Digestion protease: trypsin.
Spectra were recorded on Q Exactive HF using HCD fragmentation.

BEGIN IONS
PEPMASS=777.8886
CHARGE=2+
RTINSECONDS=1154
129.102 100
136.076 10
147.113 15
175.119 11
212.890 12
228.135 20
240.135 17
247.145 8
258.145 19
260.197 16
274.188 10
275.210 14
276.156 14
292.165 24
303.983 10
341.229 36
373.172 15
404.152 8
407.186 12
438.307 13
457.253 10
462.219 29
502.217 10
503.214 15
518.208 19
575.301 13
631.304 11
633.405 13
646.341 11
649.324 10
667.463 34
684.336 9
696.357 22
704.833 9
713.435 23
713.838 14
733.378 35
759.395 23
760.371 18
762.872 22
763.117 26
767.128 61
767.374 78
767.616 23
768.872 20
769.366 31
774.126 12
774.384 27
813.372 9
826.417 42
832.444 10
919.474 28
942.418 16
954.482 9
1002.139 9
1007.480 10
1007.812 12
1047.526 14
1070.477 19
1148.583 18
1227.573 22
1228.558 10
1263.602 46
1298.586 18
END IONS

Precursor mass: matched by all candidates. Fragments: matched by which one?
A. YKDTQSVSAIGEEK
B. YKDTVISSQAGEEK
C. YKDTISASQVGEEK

Chosen: A (YKDTQSVSAIGEEK).

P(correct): 99%
Peaks accounted for:
129.102 y1-H2O
1263.602 y12
733.378 y7
769.366 p-NH3++
462.219 y4
919.474 y9
292.165 b2
696.357 y13++
768.872 p-H2O++
258.145 y2-H2O
1148.583 y11
147.113 y1
276.156 y2
1047.526 y10
575.301 y5
407.186 b3
631.304 b12-H2O++
646.341 y6
832.444 y8
136.076 imm. Y
704.833 b13++
Further peaks fit a co-eluting peptide: EKDIQEESTFSSR, 2+, precursor 778.37. Ions: y1 175.119, b3 373.172, y7 813.372, y8 942.418, y9 1070.477, y11 1298.586